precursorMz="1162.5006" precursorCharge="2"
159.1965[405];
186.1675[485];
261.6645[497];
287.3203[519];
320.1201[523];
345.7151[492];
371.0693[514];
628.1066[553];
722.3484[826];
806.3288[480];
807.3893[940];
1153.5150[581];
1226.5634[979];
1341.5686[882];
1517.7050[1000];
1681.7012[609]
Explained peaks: 722.3484 = y5; 1226.5634 = y10; 1341.5686 = y11 +D; 320.1201 = b3-H2O; 1153.5150 = parent-H2O²⁺
Interpretation: SSYMQDSAIDSSSKDHHWSR, weak
Precursor neutral mass: 2322.987 Da

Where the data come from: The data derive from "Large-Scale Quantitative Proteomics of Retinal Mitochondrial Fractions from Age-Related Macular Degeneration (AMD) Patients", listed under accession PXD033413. This sample is of Homo sapiens origin. Experimental condition: material: retinal pigment epithelium, organelle-enriched fraction; clinical group: early AMD (Minnesota Grading System stage 2). Digestion enzyme: trypsin. What were the spectra measured on? Orbitrap Fusion Lumos.